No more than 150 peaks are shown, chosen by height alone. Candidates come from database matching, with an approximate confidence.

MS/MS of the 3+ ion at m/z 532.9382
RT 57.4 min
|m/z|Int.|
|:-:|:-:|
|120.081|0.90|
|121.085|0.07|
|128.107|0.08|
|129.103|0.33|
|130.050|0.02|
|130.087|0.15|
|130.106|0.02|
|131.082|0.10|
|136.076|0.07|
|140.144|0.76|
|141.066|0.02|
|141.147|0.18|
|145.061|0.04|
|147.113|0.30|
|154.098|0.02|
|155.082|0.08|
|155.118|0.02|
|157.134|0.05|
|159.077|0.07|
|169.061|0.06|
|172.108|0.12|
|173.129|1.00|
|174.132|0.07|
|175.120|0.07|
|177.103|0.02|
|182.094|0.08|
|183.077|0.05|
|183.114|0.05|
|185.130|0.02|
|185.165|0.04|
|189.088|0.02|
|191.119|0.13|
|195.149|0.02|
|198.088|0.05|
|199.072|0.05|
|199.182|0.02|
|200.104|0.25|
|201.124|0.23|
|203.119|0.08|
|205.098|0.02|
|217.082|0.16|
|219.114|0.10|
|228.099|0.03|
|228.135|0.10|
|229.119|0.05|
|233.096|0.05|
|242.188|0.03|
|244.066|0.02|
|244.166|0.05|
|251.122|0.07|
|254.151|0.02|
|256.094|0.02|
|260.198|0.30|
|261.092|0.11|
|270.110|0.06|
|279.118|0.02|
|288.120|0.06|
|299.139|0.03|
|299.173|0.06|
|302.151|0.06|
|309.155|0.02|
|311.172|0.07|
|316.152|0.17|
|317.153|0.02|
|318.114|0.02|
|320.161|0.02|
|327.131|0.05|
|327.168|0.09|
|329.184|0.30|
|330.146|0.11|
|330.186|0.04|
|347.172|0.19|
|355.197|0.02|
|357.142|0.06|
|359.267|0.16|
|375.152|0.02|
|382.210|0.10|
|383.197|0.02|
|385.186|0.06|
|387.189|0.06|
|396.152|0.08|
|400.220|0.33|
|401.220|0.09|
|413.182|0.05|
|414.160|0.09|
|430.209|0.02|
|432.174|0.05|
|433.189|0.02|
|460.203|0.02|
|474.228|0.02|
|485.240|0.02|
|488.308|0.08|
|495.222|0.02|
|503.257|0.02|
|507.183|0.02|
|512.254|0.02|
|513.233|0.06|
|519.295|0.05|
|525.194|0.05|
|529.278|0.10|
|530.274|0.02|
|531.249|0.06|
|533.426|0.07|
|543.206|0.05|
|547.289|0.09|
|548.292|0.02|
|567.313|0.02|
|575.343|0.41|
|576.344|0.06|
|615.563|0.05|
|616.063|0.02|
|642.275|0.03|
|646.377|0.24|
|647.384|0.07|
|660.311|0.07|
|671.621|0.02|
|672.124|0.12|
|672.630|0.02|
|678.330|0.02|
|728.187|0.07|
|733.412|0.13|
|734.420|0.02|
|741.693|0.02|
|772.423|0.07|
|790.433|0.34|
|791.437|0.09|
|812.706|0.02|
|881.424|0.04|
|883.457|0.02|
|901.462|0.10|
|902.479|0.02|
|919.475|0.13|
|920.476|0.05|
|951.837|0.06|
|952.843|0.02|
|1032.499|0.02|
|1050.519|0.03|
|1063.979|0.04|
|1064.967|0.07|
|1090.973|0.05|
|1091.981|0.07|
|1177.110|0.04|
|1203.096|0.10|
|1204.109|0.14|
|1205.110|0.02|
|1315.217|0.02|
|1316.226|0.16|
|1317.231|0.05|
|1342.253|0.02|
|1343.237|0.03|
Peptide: TVQAFMEGSASEVLK
Conf.: 99%
Modifications: none
Chemical formula: C69H113N17O24S
Mass error: +3.9 ppm
Intensity explained: 65%
Bonds covered: 13 of 14
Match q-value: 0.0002
Order taken from the database: T1-V2
Fragment matches: a2 (173.129) | immonium F (120.081) | y5 (575.343) | y8 (790.433) | b4 (400.220) | y1-H2O (129.103) | y1 (147.113) | y2 (260.198) | b3 (329.184) | internal QA (200.104) | y6 (646.377) | b2 (201.124) | internal QAF (347.172) | internal SEV (316.152) | y3 (359.267) | internal SE (217.082) | y1-NH3 (130.087) | y9 (919.475) | internal AF-CO (191.119) | y7 (733.412) | internal QA-CO (172.108) | internal ME (261.092) | b5-H2O (529.278) | y9-H2O (901.462) | internal VQ (228.135) | internal SA-CO (131.082) | b4-H2O (382.210) | internal AF (219.114) | b5 (547.289) | b4 isotope (401.220) | y8 isotope (791.437) | y4 (488.308) | internal SA (159.077) | a2 isotope (174.132) | b3-H2O (311.172) | immonium F isotope (121.085) | y8-H2O (772.423) | y6 isotope (647.384) | internal FM-CO (251.122) | internal ASE (288.120) | y5 isotope (576.344) | internal VQA (299.173) | internal ASE-H2O (270.110) | internal ASEV (387.189) | b2-H2O (183.114) | a5 (519.295) | internal SE-H2O (199.072) | y9 isotope (920.476) | internal ME-CO (233.096) | internal EV (229.119) | b3 isotope (330.186) | internal GS (145.061) | y10 (1050.519) | y2-H2O (242.188) | internal SE-CO (189.088) | internal FM (279.118) | y7 isotope (734.420) | b5 isotope (548.292) | internal MEG (318.114) | internal SASE (375.152) | b6 (678.330) | y10-H2O (1032.499) | internal SEV isotope (317.153) | b4-NH3 (383.197) | y1-H2O isotope (130.106) | internal SA-H2O (141.066)

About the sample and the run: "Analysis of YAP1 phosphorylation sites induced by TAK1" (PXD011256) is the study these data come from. Origin (species): Homo sapiens. Conditions of this sample: strain: HEK293T; material: cells; genotype: Flag-YAP with HA-TAK1 overexpression; extract: anti-Flag immunoprecipitate (YAP). The sample was digested using trypsin. Peptides were fragmented with HCD and the spectra were recorded on LTQ Orbitrap Elite.